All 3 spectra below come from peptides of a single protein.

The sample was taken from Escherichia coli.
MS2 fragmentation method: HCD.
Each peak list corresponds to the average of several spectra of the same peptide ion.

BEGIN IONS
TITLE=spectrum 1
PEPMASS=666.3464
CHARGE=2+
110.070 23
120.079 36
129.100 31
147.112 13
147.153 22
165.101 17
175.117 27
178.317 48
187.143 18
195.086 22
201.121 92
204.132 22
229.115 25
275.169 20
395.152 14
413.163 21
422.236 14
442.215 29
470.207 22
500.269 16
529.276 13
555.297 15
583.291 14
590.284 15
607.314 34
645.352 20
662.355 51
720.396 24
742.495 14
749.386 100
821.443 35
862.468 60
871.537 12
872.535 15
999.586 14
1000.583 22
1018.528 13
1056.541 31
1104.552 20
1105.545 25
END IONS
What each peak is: 175.117 is y1 +R, 662.355 is y6, 749.386 is y7 +S, 862.468 is y8 +I, 500.269 is y9(2+) +H, 1056.541 is y10 +G, 470.207 is b4, 583.291 is b5 +I, 442.215 is a4, 555.297 is a5, 110.070 is H immonium, 120.079 is F immonium
Rank 1: FQGHISPGVYAR (prob. 99%)

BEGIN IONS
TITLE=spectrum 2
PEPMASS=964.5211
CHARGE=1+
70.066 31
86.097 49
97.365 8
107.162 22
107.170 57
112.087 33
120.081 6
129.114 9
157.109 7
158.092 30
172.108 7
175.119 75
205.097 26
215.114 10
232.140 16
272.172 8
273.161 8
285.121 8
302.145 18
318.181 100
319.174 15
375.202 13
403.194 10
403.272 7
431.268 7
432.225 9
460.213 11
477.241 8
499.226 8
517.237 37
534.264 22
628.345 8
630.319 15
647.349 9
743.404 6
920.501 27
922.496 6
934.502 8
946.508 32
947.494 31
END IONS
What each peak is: 175.119 is y1 +R, 232.140 is y2 +G, 319.174 is y3 +S, 477.241 is y5 +GT, 534.264 is y6 +G, 647.349 is y7 +I, 205.097 is b2 +GF, 318.181 is b3 +L, 431.268 is b4 +I, 157.109 is y1-H2O, 460.213 is y5-NH3, 517.237 is y6-NH3, 630.319 is y7-NH3, 743.404 is y8-NH3, 628.345 is b7-H2O, 403.272 is a4, 946.508 is parent-H2O, 947.494 is parent-NH3, 86.097 is L/I immonium, 112.087 is R-NH3 immonium, 120.081 is F immonium, 129.114 is R immonium
Rank 1: GFLIGGTSGR (prob. 99%)

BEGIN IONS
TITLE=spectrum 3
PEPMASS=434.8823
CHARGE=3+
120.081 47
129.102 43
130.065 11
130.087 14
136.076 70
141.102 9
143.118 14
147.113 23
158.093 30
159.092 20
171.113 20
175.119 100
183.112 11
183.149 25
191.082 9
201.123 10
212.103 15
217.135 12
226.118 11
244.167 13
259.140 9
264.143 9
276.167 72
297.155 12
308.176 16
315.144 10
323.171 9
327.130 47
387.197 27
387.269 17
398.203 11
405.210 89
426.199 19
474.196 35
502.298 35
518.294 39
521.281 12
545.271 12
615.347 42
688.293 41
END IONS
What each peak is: 175.119 is y1 +R, 276.167 is y2 +T, 405.210 is y3 +E, 518.294 is y4 +I, 615.347 is y5 +P, 308.176 is y5(2+), 474.196 is b4, 688.293 is b6 +VD, 158.093 is y1-NH3, 259.140 is y2-NH3, 387.197 is y3-H2O, 217.135 is a2, 212.103 is int PN, 327.130 is int PND, 426.199 is int PNDV, 120.081 is F immonium
Rank 1: FPNDVDPIETR (prob. 99%)

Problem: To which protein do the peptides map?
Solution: Pyruvate dehydrogenase E1 component (aceE, P0AFG8).

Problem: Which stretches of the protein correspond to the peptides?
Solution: FPNDVDPIETR (5-15), FQGHISPGVYAR (140-151), GFLIGGTSGR (622-631).

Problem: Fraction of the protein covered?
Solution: They account for 33 of the protein's 887 residues (4%).